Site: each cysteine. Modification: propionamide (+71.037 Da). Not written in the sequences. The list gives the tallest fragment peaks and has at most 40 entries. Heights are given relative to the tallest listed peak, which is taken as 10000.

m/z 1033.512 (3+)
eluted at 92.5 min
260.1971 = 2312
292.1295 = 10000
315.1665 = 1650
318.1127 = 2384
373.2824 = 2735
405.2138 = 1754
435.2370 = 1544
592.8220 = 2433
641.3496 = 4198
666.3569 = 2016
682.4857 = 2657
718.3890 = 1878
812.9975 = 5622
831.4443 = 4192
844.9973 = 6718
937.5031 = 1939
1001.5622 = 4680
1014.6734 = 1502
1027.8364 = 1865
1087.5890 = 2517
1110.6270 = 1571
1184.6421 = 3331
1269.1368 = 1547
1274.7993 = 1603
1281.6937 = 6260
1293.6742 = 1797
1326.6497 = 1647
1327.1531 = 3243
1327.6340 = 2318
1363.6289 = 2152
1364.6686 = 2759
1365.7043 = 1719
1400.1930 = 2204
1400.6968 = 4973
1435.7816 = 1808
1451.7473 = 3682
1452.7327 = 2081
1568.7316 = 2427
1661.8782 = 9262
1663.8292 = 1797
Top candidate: EAVFDDDMEQLRDVPIDHSDLVADLLK
Est. probability: 90%
PTMs: none | Share of listed intensity explained: 23% | Protein: CLIP-associating protein 1 (CLASP1, Q7Z460) | Organism: Homo sapiens | Order not fixed by the main ion series: E1-V3, D6-V14, P15-D17, H18-D24, L26-K27
Labelled peaks:
260.1971 = 2312 <y2>
292.1295 = 10000 <unknown>
315.1665 = 1650 <unknown>
318.1127 = 2384 <unknown>
373.2824 = 2735 <y3>
405.2138 = 1754 <unknown>
435.2370 = 1544 <unknown>
592.8220 = 2433 <unknown>
641.3496 = 4198 <unknown>
666.3569 = 2016 <unknown>
682.4857 = 2657 <unknown>
718.3890 = 1878 <y13++>
812.9975 = 5622 <unknown>
831.4443 = 4192 <unknown>
844.9973 = 6718 <unknown>
937.5031 = 1939 <unknown>
1001.5622 = 4680 <unknown>
1014.6734 = 1502 <unknown>
1027.8364 = 1865 <parent-NH3+++>
1087.5890 = 2517 <unknown>
1110.6270 = 1571 <y10>
1184.6421 = 3331 <unknown>
1269.1368 = 1547 <y22++>
1274.7993 = 1603 <unknown>
1281.6937 = 6260 <unknown>
1293.6742 = 1797 <unknown>
1326.6497 = 1647 <y23++>
1327.1531 = 3243 <y23++ M+1>
1327.6340 = 2318 <unknown>
1363.6289 = 2152 <b24++>
1364.6686 = 2759 <unknown>
1365.7043 = 1719 <unknown>
1400.1930 = 2204 <y24++>
1400.6968 = 4973 <y24++ M+1>
1435.7816 = 1808 <y13>
1451.7473 = 3682 <unknown>
1452.7327 = 2081 <unknown>
1568.7316 = 2427 <unknown>
1661.8782 = 9262 <unknown>
1663.8292 = 1797 <unknown>

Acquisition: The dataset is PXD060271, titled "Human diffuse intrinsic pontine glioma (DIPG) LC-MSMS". In terms of species, the sample is from Homo sapiens. Peptides were produced with trypsin as the protease. The spectra come from Q Exactive HF, and fragmentation was by HCD.